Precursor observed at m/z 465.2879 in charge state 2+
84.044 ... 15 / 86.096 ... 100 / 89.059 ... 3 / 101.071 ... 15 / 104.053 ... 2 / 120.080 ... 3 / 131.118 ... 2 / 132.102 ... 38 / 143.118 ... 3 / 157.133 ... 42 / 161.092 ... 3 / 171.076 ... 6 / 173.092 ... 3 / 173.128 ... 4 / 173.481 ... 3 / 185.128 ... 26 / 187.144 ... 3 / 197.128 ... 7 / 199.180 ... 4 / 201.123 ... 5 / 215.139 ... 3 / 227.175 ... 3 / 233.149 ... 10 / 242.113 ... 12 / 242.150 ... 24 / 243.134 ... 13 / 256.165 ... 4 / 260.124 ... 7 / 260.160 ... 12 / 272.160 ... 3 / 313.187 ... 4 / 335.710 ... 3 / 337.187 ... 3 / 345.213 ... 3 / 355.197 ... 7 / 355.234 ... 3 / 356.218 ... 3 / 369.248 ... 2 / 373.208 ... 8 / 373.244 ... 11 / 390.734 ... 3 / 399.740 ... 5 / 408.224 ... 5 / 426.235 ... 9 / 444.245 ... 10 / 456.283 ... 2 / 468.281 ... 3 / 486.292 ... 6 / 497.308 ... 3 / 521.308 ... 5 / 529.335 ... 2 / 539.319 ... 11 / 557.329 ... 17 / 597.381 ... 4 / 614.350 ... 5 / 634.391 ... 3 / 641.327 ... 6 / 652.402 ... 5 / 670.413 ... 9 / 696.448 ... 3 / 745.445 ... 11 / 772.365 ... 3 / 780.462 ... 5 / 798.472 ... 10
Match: ALSTALLQL (99%)
Chemical formula: C42H76N10O13; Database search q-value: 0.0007; Protein: Ribonucleoprotein PTB-binding 1 (RAVER1, Q8IY67); Species: Homo sapiens
Fragment assignments: 86.096 (immonium L/I), 157.133 (a2), 132.102 (y1), 185.128 (b2), 242.150 (y2-H2O), 557.329 (b6), 84.044 (immonium Q-NH3), 101.071 (immonium Q), 243.134 (y2-NH3), 242.113 (internal-STA-H2O), 260.160 (y2), 373.244 (y3), 745.445 (y7), 539.319 (b6-H2O), 798.472 (b8), 444.245 (b5), 670.413 (b7), 426.235 (b5-H2O), 373.208 (b4), 355.197 (b4-H2O), 260.124 (internal-STA), 780.462 (b8-H2O), 201.123 (internal-LS), 652.402 (b7-H2O), 199.180 (internal-LL-CO), 173.128 (internal-LS-CO), 227.175 (internal-LL), 356.218 (y3-NH3), 272.160 (b3), 355.234 (y3-H2O), 173.092 (internal-TA), 345.213 (a4), 456.283 (precursor-H2O++), 529.335 (a6)

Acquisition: The sample was obtained from Homo sapiens. Conditions of this sample: run type: fraction series; strain: SK-N-MC expressing HLA-A*02:01; material: cells; health: Ewing sarcoma; treatment: interferon gamma; dose: 100 IU/mL; time: 24 h; extract: HLA class I peptides (bb7.2 immunoprecipitation); fraction: 1. Data were acquired on peptides that had not been treated with a protease. MS/MS on Orbitrap Fusion, fragmentation by HCD.